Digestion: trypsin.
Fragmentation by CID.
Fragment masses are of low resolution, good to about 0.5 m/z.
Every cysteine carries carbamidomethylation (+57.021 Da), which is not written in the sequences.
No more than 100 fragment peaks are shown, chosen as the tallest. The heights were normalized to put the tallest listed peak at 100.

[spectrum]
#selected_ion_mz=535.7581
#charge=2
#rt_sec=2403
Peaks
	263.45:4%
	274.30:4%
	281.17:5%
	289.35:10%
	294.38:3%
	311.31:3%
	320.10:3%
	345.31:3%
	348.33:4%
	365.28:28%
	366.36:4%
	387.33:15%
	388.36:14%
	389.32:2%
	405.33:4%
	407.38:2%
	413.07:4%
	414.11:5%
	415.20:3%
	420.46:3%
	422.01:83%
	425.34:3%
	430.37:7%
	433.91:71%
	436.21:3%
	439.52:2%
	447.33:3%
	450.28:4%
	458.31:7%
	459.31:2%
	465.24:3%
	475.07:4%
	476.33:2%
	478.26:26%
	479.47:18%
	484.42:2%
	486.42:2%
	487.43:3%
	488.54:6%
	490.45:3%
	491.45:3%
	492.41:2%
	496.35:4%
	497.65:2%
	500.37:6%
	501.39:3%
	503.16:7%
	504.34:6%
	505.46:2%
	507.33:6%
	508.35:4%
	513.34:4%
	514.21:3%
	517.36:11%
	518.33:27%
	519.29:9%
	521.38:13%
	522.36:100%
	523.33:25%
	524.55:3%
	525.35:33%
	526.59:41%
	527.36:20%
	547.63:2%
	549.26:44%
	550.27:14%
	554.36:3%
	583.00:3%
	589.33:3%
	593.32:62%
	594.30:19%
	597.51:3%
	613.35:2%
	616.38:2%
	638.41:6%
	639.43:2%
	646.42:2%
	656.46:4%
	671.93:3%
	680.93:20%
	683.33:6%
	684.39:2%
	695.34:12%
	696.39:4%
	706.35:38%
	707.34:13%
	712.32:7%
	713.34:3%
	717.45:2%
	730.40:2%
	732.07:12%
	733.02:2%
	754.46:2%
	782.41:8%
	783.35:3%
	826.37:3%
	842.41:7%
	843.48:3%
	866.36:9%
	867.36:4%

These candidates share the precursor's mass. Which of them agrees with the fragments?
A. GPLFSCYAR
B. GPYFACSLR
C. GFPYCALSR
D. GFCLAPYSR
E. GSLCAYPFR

It's D: GFCLAPYSR.

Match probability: 99%
Peak labels: 425.34 -> y3 | 522.36 -> y4 | 593.32 -> y5 | 706.35 -> y6 | 866.36 -> y7 | 433.91 -> y7^2 | 365.28 -> b3 | 478.26 -> b4 | 549.26 -> b5 | 646.42 -> b6 | 526.59 -> prec-H2O^2 | 366.36 -> b3 13C | 523.33 -> y4 13C | 550.27 -> b5 13C | 594.30 -> y5 13C | 707.34 -> y6 13C | 867.36 -> y7 13C